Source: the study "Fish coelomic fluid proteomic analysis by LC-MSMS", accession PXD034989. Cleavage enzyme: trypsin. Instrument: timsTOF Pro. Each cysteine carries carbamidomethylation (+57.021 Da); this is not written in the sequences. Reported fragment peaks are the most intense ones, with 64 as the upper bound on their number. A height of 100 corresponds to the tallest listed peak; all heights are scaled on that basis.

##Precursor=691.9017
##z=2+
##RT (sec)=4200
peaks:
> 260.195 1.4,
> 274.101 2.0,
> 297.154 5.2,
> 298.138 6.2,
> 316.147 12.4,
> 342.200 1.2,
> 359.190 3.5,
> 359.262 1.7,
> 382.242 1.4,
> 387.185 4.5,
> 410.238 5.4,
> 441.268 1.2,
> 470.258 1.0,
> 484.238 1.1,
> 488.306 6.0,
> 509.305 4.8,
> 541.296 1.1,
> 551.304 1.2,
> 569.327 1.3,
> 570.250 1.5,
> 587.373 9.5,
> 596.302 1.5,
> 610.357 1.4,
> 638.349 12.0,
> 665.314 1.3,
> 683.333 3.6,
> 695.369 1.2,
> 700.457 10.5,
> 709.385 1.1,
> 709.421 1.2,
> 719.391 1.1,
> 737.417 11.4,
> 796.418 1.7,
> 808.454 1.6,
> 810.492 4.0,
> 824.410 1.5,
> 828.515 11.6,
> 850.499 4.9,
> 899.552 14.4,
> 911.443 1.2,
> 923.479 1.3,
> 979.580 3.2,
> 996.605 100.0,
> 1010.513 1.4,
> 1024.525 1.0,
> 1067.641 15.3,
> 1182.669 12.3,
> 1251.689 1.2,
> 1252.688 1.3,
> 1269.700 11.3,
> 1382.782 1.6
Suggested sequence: ISDAPAQLVEVLK, 45% or ISDAPAQIVEVLK, 45%
Mass alone cannot separate the I and L versions.
Neutral mass: 1381.789 Da
Peaks accounted for under the best match: y2 = 260.195, y3 = 359.262, y4 = 488.306, y5 = 587.373, y6 = 700.457, y7 = 828.515, y8 = 899.552, y9 = 996.605, y10 = 1067.641, y11 = 1182.669, y12 = 1269.700, b3 = 316.147, b4 = 387.185, b5 = 484.238, b7 = 683.333, b8 = 796.418, b10 = 1024.525, y9-17 = 979.580, y12-18 = 1251.689, b3-18 = 298.138, a4 = 359.190, prec = 1382.782, int SDA = 274.101, int PAQ = 297.154, int LVE = 342.200, int PAQL = 410.238, int LVEV = 441.268, int QLVE = 470.258, int PAQLV = 509.305, int PAQLVE = 638.349, y12-18+i = 1252.688